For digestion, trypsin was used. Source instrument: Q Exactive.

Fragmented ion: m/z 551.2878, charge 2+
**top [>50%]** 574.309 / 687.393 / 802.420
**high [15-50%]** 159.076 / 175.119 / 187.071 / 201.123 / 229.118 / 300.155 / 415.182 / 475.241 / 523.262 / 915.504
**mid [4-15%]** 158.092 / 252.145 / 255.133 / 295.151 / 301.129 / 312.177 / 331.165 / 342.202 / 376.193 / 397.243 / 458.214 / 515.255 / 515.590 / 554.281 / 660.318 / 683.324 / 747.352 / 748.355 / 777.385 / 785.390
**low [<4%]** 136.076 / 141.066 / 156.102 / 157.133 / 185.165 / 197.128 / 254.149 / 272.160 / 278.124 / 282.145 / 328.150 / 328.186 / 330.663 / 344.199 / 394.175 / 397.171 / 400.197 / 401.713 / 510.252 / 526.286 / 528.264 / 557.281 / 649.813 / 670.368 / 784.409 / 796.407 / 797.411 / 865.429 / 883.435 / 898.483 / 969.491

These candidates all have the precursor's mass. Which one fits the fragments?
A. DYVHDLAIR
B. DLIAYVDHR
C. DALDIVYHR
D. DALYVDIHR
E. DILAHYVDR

C = DALDIVYHR.

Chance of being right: 0.99
Annotation: 175.119 y1+, 312.177 y2+, 475.241 y3+, 574.309 y4+, 687.393 y5+, 344.199 y5++, 802.420 y6+, 401.713 y6++, 915.504 y7+, 187.071 b2+, 300.155 b3+, 415.182 b4+, 528.264 b5+, 158.092 y1-NH3+, 295.151 y2-NH3+, 458.214 y3-NH3+, 557.281 y4-NH3+, 670.368 y5-NH3+, 784.409 y6-H2O+, 785.390 y6-NH3+, 898.483 y7-NH3+, 282.145 b3-H2O+, 397.171 b4-H2O+, 510.252 b5-H2O+, 159.076 a2+, 272.160 a3+, 201.123 internal-LD-CO, 229.118 internal-LD, 301.129 internal-YH, 328.186 internal-DIV, 342.202 internal-LDI, 400.197 internal-VYH, 136.076 Y immonium